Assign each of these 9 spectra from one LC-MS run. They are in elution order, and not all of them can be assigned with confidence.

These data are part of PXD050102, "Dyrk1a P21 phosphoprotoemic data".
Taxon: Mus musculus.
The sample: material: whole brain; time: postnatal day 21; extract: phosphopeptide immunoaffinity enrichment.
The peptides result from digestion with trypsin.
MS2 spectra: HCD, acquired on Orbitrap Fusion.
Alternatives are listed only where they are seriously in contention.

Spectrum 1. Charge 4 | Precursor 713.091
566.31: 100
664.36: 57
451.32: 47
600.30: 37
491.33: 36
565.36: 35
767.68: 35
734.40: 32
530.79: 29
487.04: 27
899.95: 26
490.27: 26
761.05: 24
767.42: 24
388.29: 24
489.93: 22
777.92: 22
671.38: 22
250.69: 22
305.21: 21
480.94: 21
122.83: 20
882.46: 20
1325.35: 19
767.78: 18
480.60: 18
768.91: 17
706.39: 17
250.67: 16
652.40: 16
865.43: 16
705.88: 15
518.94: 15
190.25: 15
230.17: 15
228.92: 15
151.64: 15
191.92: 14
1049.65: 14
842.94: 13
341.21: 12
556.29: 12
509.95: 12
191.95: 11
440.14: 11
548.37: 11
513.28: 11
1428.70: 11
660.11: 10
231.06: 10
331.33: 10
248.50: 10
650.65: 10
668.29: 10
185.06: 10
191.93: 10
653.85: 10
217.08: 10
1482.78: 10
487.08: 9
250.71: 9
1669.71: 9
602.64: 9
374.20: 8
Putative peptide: [TMTpro]-TARPNSEAPLS[Phospho]GSEDADDSNK[TMTpro]
Certainty: strong, 95%
Modifications: a TMTpro tag on the N-terminus, phosphorylation on S11 and a TMTpro tag on K21
Elemental formula: C101[13C]14H188N29[15N]4O48P
Monoisotopic mass: 2848.3373 Da
Matched intensity: 36%
Source protein: Eukaryotic translation initiation factor 5B (Eif5b, Q05D44)
Identified fragments: 566.31 -> b8^2, 451.32 -> y1, 565.36 -> y2, 734.40 -> b12-H3PO4^2, 530.79 -> b7^2, 899.95 -> b15-H3PO4^2, 767.42 -> y4, 777.92 -> b13-H3PO4^2, 671.38 -> b10^2, 305.21 -> whole tag, 882.46 -> y5, 706.39 -> b11-H3PO4^2 iso1, 652.40 -> y3, 865.43 -> y5-NH3, 705.88 -> b11-H3PO4^2

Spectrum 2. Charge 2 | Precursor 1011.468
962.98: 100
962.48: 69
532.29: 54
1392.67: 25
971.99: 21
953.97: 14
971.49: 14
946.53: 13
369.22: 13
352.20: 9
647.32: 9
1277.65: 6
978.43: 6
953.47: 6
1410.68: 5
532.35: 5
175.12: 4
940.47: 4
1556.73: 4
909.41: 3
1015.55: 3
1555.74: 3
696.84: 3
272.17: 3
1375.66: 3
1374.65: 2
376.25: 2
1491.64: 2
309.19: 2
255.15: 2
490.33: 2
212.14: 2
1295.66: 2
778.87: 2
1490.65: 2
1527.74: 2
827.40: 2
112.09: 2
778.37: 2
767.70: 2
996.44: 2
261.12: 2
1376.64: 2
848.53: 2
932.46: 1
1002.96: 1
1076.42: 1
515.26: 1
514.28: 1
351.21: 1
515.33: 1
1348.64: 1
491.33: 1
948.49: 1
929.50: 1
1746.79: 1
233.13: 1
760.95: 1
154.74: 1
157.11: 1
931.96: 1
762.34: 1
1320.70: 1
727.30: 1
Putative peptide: [TMTpro]-ARPTTDS[Phospho]FDDYPPR
Certainty: very strong, 99%
Modifications: a TMTpro tag on the N-terminus and phosphorylation on S7
Elemental formula: C79[13C]7H130N21[15N]2O31P
Monoisotopic mass: 2020.9216 Da
Matched intensity: 78%
Source protein: Eukaryotic translation initiation factor 4B (Eif4b, Q8BGD9)
Identified fragments: 962.98 -> precursor-H3PO4^2 iso1, 962.48 -> precursor-H3PO4^2, 532.29 -> y4, 1392.67 -> b10-H3PO4, 946.53 -> b6, 369.22 -> y3, 352.20 -> y3-NH3, 647.32 -> y5, 1277.65 -> b9-H3PO4, 978.43 -> y8-H3PO4, 532.35 -> b2, 175.12 -> y1, 1556.73 -> b11-H3PO4 iso1, 909.41 -> y7, 1015.55 -> b7-H3PO4, 1555.74 -> b11-H3PO4, 696.84 -> b10-H3PO4^2, 272.17 -> y2, 376.25 -> b1, 1491.64 -> b10 iso1, 255.15 -> y2-NH3, 778.87 -> b11-H3PO4^2 iso1, 1490.65 -> b10, 112.09 -> immonium R-NH3, 778.37 -> b11-H3PO4^2, 261.12 -> int(YP), 1002.96 -> precursor-NH3^2, 515.26 -> y4-NH3, 514.28 -> y4-H2O, 351.21 -> y3-H2O, 515.33 -> b2-NH3, 929.50 -> b6-NH3, 233.13 -> int(YP-CO), 157.11 -> y1-H2O, 762.34 -> y6

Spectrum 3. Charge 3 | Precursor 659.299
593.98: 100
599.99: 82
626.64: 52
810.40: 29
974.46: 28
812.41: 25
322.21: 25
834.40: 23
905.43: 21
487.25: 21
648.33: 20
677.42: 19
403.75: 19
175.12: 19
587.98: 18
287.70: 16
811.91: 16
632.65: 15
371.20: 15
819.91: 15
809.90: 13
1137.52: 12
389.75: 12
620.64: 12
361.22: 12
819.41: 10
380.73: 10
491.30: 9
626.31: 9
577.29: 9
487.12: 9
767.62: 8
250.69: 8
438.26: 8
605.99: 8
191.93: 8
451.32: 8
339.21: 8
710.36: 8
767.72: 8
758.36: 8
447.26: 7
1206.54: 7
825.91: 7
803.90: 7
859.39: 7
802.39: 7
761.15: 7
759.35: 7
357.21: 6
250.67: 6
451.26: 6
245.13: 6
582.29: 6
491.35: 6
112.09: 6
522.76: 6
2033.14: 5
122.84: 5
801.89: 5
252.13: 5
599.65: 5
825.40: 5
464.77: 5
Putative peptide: [TMTpro]-LRS[Phospho]YS[Phospho]AGEASEVSR
Certainty: very strong, 99%
Modifications: a TMTpro tag on the N-terminus, phosphorylation on S3 and phosphorylation on S5
Elemental formula: C70[13C]7H129N21[15N]2O33P2
Monoisotopic mass: 1974.8774 Da
Matched intensity: 34%
Source protein: E3 ubiquitin-protein ligase HECW1 (Hecw1, Q8K4P8)
Identified fragments: 626.64 -> precursor-H3PO4^3, 974.46 -> y10-H3PO4, 322.21 -> b3-H3PO4^2, 834.40 -> y8, 905.43 -> y9, 487.25 -> b5-H3PO4^2, 648.33 -> y6, 403.75 -> b4-H3PO4^2, 175.12 -> y1, 287.70 -> b2^2, 371.20 -> b3^2, 1137.52 -> y11-H3PO4, 361.22 -> y3, 577.29 -> y5, 245.13 -> y2-NH3, 112.09 -> immonium R-NH3, 522.76 -> b6-H3PO4^2

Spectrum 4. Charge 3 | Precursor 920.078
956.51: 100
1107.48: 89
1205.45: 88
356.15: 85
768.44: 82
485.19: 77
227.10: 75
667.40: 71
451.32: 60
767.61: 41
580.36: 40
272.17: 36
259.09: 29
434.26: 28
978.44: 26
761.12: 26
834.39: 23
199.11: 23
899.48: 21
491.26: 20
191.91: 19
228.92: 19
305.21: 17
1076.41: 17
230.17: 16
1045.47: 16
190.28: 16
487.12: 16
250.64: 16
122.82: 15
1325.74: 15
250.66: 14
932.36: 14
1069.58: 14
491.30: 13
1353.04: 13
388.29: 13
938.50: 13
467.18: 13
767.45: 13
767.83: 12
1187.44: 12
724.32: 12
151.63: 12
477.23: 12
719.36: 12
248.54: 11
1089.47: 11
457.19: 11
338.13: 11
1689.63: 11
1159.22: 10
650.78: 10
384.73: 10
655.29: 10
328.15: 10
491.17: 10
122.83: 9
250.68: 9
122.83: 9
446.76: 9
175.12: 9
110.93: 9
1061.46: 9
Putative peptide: [TMTpro]-ES[Phospho]ESDQEP[Oxidation]EEEIGMTSEK[TMTpro]
Certainty: strong, 95%
Modifications: a TMTpro tag on the N-terminus, phosphorylation on S2, oxidation on P8 and a TMTpro tag on K18
Elemental formula: C97[13C]14H179N22[15N]4O50PS
Monoisotopic mass: 2757.2073 Da
Matched intensity: 32%
Source protein: Ankyrin-2 (Ank2, Q8C8R3)
Identified fragments: 956.51 -> y6, 768.44 -> y4, 667.40 -> y3, 451.32 -> y1, 580.36 -> y2, 434.26 -> b1, 834.39 -> b5-H3PO4, 899.48 -> y5, 305.21 -> whole tag, 932.36 -> b5, 1069.58 -> y7, 938.50 -> y6-H2O, 719.36 -> b4-H3PO4, 1689.63 -> b11, 384.73 -> y4^2

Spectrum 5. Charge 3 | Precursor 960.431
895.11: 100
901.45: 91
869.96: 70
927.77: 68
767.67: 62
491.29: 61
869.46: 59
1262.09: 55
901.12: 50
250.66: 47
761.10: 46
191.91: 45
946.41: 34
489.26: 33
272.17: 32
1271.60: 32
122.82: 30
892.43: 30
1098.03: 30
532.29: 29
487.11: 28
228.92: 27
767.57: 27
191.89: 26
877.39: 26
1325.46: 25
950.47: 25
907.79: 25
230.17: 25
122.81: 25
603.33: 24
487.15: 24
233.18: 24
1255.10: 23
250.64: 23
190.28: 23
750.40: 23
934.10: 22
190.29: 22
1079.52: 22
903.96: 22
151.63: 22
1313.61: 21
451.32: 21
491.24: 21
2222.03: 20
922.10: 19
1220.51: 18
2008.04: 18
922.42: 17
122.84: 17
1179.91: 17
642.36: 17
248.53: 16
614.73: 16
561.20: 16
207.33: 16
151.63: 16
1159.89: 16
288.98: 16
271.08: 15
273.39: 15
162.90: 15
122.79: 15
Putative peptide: [TMTpro]-S[Phospho]DGESDS[Phospho]PEK[TMTpro]EAEFAPYPR
Certainty: weak, 50%
Next best: [TMTpro]-SDGES[Phospho]DS[Phospho]PEK[TMTpro]EAEFAPYPR (weak, 45%)
Source protein: Amyloid-beta A4 precursor protein-binding family A member 1 (Apba1, B2RUJ5)
Identified fragments under the best match: 869.96 -> y12^2 iso1, 927.77 -> precursor-H3PO4^3, 869.46 -> y12^2, 489.26 -> b2-H3PO4, 272.17 -> y2, 1098.03 -> y17-H3PO4^2, 532.29 -> y4, 877.39 -> b6-H3PO4, 950.47 -> y8, 603.33 -> y5, 750.40 -> y6, 1079.52 -> y9, 903.96 -> y13-H3PO4^2

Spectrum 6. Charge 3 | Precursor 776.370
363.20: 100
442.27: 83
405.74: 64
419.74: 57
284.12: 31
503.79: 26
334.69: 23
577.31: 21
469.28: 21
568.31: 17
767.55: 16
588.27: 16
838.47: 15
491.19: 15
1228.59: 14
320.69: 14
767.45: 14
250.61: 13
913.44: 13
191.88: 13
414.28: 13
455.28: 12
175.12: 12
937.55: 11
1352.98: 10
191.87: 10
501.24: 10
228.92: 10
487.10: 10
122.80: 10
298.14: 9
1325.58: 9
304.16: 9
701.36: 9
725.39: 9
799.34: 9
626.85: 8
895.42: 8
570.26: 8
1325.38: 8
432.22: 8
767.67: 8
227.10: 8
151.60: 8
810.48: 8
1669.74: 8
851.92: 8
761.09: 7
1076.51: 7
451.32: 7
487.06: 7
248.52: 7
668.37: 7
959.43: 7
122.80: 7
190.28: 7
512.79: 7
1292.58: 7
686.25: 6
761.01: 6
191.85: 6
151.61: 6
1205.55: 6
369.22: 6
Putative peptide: [TMTpro]-HPEGIVSEVEM[Oxidation]LSS[Phospho]QER
Certainty: strong, 95%
Next best: [TMTpro]-HPEGIVSEVEM[Oxidation]LS[Phospho]SQER (very weak, 5%)
Modifications: a TMTpro tag on the N-terminus, oxidation on M11 and phosphorylation on S14
Elemental formula: C88[13C]7H157N24[15N]2O37PS
Monoisotopic mass: 2326.0837 Da
Matched intensity: 59%
Source protein: A-kinase anchor protein 12 (Akap12, Q9WTQ5)
Identified fragments under the best match: 363.20 -> b4^2, 442.27 -> b1, 419.74 -> b5^2, 284.12 -> int(PEG), 503.79 -> b7-H2O^2, 334.69 -> b3^2, 577.31 -> b8^2, 469.28 -> b6^2, 568.31 -> b8-H2O^2, 588.27 -> y5-H3PO4, 838.47 -> b5, 414.28 -> a1, 175.12 -> y1, 937.55 -> b6, 501.24 -> y4-H3PO4, 304.16 -> y2, 701.36 -> y6-H3PO4, 725.39 -> b4, 799.34 -> y6, 626.85 -> b9^2, 432.22 -> y3, 227.10 -> int(PE), 810.48 -> a5, 1076.51 -> y9-H3PO4, 668.37 -> b3, 512.79 -> b7^2, 1292.58 -> y11-H3PO4, 686.25 -> y5, 1205.55 -> y10-H3PO4

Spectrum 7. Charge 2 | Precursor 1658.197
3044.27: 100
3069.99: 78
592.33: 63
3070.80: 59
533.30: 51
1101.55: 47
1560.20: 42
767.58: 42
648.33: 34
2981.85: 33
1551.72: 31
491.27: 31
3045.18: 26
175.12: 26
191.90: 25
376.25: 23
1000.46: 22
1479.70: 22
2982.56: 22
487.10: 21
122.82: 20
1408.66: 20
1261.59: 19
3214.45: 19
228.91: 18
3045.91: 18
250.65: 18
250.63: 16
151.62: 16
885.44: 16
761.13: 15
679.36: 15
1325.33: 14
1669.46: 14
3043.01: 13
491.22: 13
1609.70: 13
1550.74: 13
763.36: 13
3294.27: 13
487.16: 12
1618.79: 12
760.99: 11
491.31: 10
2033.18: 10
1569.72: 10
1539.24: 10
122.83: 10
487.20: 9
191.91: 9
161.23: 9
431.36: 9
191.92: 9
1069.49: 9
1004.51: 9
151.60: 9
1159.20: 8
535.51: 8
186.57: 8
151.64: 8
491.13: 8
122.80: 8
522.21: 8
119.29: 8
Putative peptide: [TMTpro]-ATDSHS[Phospho]DS[Phospho]EEELAAFC[Carbamidomethyl]PQLDDSTVAR
Certainty: very strong, 98%
Modifications: a TMTpro tag on the N-terminus, phosphorylation on S6, phosphorylation on S8 and carbamidomethylation on C16
Elemental formula: C124[13C]7H206N34[15N]2O58P2S
Monoisotopic mass: 3314.3648 Da
Matched intensity: 29%
Source protein: Reticulophagy regulator 3 (Retreg3, Q9CQV4)
Identified fragments: 592.33 -> b3, 533.30 -> y5, 1101.55 -> y10, 648.33 -> y6, 175.12 -> y1, 376.25 -> b1, 1000.46 -> b7-H3PO4, 1479.70 -> y13, 1408.66 -> y12, 1261.59 -> y11, 885.44 -> b6-H3PO4, 679.36 -> b4, 1550.74 -> y14, 763.36 -> y7, 1004.51 -> y9

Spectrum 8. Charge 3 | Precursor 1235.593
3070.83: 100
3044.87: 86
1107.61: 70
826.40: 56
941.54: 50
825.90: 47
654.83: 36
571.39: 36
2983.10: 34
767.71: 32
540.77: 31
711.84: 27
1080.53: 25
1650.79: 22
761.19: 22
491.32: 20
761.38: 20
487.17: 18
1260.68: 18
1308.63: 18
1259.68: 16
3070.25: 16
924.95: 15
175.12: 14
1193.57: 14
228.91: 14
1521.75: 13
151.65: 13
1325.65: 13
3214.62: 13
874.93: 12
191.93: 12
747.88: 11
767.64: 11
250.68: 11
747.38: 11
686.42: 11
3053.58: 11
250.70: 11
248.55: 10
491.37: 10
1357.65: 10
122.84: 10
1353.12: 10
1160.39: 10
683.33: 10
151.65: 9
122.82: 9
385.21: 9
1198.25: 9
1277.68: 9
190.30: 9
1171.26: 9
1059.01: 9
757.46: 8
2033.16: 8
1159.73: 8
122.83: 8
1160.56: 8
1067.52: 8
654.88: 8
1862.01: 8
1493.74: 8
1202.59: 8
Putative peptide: [TMTpro]-RDTSSNDINGGVEPTPSTVST[Phospho]PS[Phospho]PSADLLGLR
Certainty: very weak, 30%
Next best: [TMTpro]-RDTSSNDINGGVEPT[Phospho]PSTVSTPS[Phospho]PSADLLGLR (very weak, 10%); [TMTpro]-RDTSSNDINGGVEPTPS[Phospho]TVSTPS[Phospho]PSADLLGLR (very weak, 10%); [TMTpro]-RDTSSNDINGGVEPTPSTVS[Phospho]TPS[Phospho]PSADLLGLR (very weak, 5%)
Identified fragments under the best match: 1107.61 -> y11-H3PO4, 941.54 -> y9, 571.39 -> y5, 540.77 -> b7^2, 1080.53 -> b7, 175.12 -> y1, 686.42 -> y6, 385.21 -> int(PSTV), 757.46 -> y7

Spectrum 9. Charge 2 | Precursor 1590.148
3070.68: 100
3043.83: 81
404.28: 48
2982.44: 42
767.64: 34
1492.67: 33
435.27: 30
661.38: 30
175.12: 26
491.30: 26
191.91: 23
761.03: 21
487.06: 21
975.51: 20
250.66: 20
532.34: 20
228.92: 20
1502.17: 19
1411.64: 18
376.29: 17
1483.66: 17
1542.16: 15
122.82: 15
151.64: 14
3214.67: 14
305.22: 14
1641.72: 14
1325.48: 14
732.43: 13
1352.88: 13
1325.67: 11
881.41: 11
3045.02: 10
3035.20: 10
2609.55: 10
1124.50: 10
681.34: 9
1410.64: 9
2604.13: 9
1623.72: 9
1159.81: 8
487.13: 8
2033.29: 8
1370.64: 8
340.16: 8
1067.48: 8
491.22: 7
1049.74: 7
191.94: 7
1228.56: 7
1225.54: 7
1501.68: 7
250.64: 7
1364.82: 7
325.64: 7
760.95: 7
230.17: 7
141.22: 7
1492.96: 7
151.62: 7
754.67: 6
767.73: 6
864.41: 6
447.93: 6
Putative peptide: [TMTpro]-VQEAQDS[Phospho]DS[Phospho]DTEGGATGGEAEMDFLR
Certainty: weak, 60%
Next best: [TMTpro]-VQEAQDS[Phospho]DSDT[Phospho]EGGATGGEAEMDFLR (very weak, 20%); [TMTpro]-VQEAQDSDS[Phospho]DT[Phospho]EGGATGGEAEMDFLR (very weak, 15%)
Source protein: NAD-dependent protein deacetylase sirtuin-2 (Sirt2, Q8VDQ8)
Identified fragments under the best match: 404.28 -> b1, 435.27 -> y3, 661.38 -> b3, 175.12 -> y1, 975.51 -> b6, 532.34 -> b2, 376.29 -> a1, 305.22 -> whole tag, 732.43 -> b4, 881.41 -> y7, 1124.50 -> y10, 681.34 -> y5, 1410.64 -> y14, 1623.72 -> y16-NH3, 1067.48 -> y9, 1225.54 -> y11